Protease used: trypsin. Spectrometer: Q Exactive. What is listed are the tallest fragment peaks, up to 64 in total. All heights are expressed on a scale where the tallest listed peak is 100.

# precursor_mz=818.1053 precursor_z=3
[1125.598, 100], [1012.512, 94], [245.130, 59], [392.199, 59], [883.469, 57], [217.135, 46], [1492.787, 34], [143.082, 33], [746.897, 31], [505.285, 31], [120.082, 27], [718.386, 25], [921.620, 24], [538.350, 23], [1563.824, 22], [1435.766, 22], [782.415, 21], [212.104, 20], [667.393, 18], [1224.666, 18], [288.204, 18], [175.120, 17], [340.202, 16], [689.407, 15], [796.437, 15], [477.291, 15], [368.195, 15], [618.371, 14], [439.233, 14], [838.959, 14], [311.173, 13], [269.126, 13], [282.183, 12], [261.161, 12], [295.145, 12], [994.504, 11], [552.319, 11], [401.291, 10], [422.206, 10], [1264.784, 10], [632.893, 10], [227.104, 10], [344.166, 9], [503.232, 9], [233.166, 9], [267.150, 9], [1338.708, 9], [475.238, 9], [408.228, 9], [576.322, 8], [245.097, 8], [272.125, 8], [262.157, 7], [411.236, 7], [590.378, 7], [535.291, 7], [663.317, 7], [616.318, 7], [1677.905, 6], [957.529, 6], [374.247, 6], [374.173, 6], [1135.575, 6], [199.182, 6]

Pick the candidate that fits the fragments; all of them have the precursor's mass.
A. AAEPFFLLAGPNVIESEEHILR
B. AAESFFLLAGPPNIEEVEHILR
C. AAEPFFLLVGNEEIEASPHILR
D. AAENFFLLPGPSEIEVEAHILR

Candidate A. b and y ion matches: 21 for A, 7 for B, 10 for C and 6 for D.

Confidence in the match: 0.99
Fragment annotation:
ion	m/z
y1	175.120
y2	288.204
y3	401.291
y4	538.350
y5	667.393
y6	796.437
y7	883.469
y8	1012.512
y9	1125.598
y10	1224.666
y11	1338.708
y12	1435.766
y12++	718.386
y13	1492.787
y13++	746.897
y14	1563.824
y14++	782.415
y15++	838.959
b2	143.082
b3	272.125
b6	663.317
y8-H2O	994.504
int(PN)	212.104
int(PF-CO)	217.135
int(EP)	227.104
int(FL-CO)	233.166
int(PF)	245.130
int(FL)	261.161
int(FF-CO)	267.150
int(GPN)	269.126
int(FF)	295.145
int(PNV)	311.173
int(GPNV)	368.195
int(EPF)	374.173
int(FLL)	374.247
int(PFF)	392.199
int(FFL)	408.228
int(PFFL)	505.285
int(PFFLL)	618.371
int(PFFLLA)	689.407
F immonium	120.082